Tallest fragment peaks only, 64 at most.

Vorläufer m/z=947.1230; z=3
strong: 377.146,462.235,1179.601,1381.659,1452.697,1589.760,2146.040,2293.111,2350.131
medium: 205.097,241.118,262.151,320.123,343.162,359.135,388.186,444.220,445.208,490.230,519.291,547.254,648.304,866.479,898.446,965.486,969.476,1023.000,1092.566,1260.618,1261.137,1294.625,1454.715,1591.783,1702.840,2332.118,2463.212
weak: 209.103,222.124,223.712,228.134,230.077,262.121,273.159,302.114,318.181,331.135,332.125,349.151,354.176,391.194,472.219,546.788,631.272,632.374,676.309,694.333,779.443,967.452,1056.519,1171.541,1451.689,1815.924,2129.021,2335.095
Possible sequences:
#1 GDFGLGFTDNIIHASDSPESFIKESR: high, 99%
Error: +0.4 ppm; Backbone bonds with an ion: 21 of 25; Neutral mass: 2838.347 Da; Order not fixed by the main ion series: G1-F3, P18-E19, S25-R26
Peak identities: 205.097: int. FG, 209.103: int. HA, 228.134: int. NI, 230.077: int. DN, 262.151: y2+, 302.114: b3-H2O+, 318.181: int. FGL, 320.123: b3+, 343.162: int. DNI, 349.151: a4+, 359.135: b4-H2O+, 377.146: b4+, 391.194: y3+, 462.235: a5+, 472.219: b5-H2O+, 490.230: b5+, 519.291: y4+, 546.788: y9++, 547.254: b6+, 632.374: y5+, 676.309: b7-H2O+, 779.443: y6+, 866.479: y7+, 965.486: y17++, 1023.000: y18++, 1092.566: y9+, 1179.601: y10+, 1260.618: y23++, 1294.625: y11+, 1381.659: y12+, 1452.697: y13+, 1589.760: y14+, 1702.840: y15+, 1815.924: y16+, 2129.021: y19-NH3+, 2146.040: y19+, 2293.111: y20+, 2332.118: y21-H2O+, 2350.131: y21+, 2463.212: y22+

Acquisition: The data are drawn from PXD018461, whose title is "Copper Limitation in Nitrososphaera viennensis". This one is from Nitrososphaera viennensis EN76. Conditions of this sample: strain: EN76; material: cells; treatment: copper limitation (TETA chelator); time: 13 days; extract: TRIzol protein extract. The peptides result from digestion with trypsin. The instrument was Q Exactive Plus. Multiply charged fragments may be listed at their singly charged m/z, since the data were charge-deconvoluted.